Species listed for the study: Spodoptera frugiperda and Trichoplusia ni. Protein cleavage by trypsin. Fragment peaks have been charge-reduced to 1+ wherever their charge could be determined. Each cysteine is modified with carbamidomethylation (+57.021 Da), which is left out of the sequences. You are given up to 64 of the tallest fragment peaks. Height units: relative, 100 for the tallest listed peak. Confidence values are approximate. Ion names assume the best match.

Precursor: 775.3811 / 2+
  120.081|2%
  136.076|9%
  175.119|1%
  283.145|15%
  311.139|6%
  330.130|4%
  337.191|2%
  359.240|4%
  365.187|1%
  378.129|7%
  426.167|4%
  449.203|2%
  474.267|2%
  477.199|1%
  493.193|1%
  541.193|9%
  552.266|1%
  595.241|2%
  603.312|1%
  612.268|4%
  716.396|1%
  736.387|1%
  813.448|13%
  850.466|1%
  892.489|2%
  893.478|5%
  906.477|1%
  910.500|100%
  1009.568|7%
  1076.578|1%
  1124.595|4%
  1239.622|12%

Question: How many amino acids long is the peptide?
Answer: Residues: 13.

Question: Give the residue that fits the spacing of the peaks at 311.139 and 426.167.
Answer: Subtraction gives 115.028, which matches the residue mass of aspartate (D) (115.027).

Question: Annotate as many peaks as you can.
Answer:
175.12 → y1+ +R
359.24 → y3+ +LA
474.27 → y4+ +D
603.31 → y5+ +E
716.40 → y6+ +L
813.45 → y7+ +P
910.50 → y8+ +P
1009.57 → y9+ +V
1124.60 → y10+ +D
1239.62 → y11+ +D
311.14 → b2+ +YF
426.17 → b3+ +D
541.19 → b4+ +D
892.49 → y8-H2O+
893.48 → y8-NH3+
283.15 → a2+
330.13 → int. DDV
378.13 → int. FDD
477.20 → int. FDDV
552.27 → int. PPLED
120.08 → F immonium
136.08 → Y immonium

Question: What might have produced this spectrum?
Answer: YFDDVPPLEDLAR (confidence 0.99)

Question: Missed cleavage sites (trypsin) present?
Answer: It has none.

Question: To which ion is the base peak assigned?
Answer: m/z 910.500 is labelled y8+, which refers to the last 8 residues (PPLEDLAR), charge 1+.

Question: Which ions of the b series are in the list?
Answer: b2, b3 and b4.

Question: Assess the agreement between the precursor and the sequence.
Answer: The calculated value is m/z 775.3803, and the resulting error is +1.0 ppm.